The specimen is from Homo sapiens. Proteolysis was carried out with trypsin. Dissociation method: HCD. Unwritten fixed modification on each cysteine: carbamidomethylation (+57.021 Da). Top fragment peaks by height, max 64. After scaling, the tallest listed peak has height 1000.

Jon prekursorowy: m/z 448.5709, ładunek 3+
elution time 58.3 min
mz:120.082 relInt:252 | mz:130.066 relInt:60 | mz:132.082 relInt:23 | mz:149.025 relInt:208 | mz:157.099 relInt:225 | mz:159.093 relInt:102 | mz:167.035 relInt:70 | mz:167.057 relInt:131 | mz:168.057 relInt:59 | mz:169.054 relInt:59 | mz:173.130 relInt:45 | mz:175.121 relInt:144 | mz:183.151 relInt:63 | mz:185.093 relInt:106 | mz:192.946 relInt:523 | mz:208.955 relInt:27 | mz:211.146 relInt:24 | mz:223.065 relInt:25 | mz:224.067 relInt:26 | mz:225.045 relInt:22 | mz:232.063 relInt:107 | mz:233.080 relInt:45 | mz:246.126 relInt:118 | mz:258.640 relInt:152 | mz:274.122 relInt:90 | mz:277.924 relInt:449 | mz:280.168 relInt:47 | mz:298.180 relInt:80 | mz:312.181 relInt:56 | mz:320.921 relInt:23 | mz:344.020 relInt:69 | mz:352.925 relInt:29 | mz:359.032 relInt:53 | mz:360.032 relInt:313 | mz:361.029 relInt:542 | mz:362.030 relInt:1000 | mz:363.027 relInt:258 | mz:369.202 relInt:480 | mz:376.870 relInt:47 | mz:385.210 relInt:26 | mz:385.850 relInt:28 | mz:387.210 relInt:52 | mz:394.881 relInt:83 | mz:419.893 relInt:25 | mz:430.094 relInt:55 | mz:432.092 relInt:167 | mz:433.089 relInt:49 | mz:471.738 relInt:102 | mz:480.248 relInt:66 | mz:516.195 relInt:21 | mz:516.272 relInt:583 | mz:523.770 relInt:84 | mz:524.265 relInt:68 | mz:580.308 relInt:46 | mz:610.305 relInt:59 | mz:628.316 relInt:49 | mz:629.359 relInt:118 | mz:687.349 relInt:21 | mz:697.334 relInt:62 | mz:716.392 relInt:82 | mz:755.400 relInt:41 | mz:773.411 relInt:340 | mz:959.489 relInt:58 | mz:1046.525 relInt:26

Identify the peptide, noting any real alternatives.
* SPLSWGSLFGHR, 0.99

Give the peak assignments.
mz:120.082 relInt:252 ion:imm F | mz:130.066 relInt:60 ion:? | mz:132.082 relInt:23 ion:? | mz:149.025 relInt:208 ion:? | mz:157.099 relInt:225 ion:a2+ | mz:159.093 relInt:102 ion:imm W | mz:167.035 relInt:70 ion:? | mz:167.057 relInt:131 ion:? | mz:168.057 relInt:59 ion:? | mz:169.054 relInt:59 ion:? | mz:173.130 relInt:45 ion:? | mz:175.121 relInt:144 ion:y1+ | mz:183.151 relInt:63 ion:int. PL-CO | mz:185.093 relInt:106 ion:b2+ | mz:192.946 relInt:523 ion:? | mz:208.955 relInt:27 ion:? | mz:211.146 relInt:24 ion:int. PL | mz:223.065 relInt:25 ion:? | mz:224.067 relInt:26 ion:? | mz:225.045 relInt:22 ion:? | mz:232.063 relInt:107 ion:? | mz:233.080 relInt:45 ion:? | mz:246.126 relInt:118 ion:int. SW-CO | mz:258.640 relInt:152 ion:y4++ | mz:274.122 relInt:90 ion:int. SW | mz:277.924 relInt:449 ion:? | mz:280.168 relInt:47 ion:b3-H2O+ | mz:298.180 relInt:80 ion:b3+ | mz:312.181 relInt:56 ion:y2+ | mz:320.921 relInt:23 ion:? | mz:344.020 relInt:69 ion:? | mz:352.925 relInt:29 ion:? | mz:359.032 relInt:53 ion:? | mz:360.032 relInt:313 ion:? | mz:361.029 relInt:542 ion:? | mz:362.030 relInt:1000 ion:? | mz:363.027 relInt:258 ion:? | mz:369.202 relInt:480 ion:y3+ | mz:376.870 relInt:47 ion:? | mz:385.210 relInt:26 ion:b4+ | mz:385.850 relInt:28 ion:? | mz:387.210 relInt:52 ion:y7++ | mz:394.881 relInt:83 ion:? | mz:419.893 relInt:25 ion:? | mz:430.094 relInt:55 ion:? | mz:432.092 relInt:167 ion:? | mz:433.089 relInt:49 ion:? | mz:471.738 relInt:102 ion:y8-NH3++ | mz:480.248 relInt:66 ion:y8++ | mz:516.195 relInt:21 ion:? | mz:516.272 relInt:583 ion:y4+ | mz:523.770 relInt:84 ion:y9++ | mz:524.265 relInt:68 ion:? | mz:580.308 relInt:46 ion:y10++ | mz:610.305 relInt:59 ion:b6-H2O+ | mz:628.316 relInt:49 ion:b6+ | mz:629.359 relInt:118 ion:y5+ | mz:687.349 relInt:21 ion:? | mz:697.334 relInt:62 ion:b7-H2O+ | mz:716.392 relInt:82 ion:y6+ | mz:755.400 relInt:41 ion:y7-H2O+ | mz:773.411 relInt:340 ion:y7+ | mz:959.489 relInt:58 ion:y8+ | mz:1046.525 relInt:26 ion:y9+

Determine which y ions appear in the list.
y1, y2, y3, y4, y5, y6, y7, y8, y9 and y10.

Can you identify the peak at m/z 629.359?
m/z 629.359 is labelled y5+, which refers to the last 5 residues (LFGHR), charge 1+.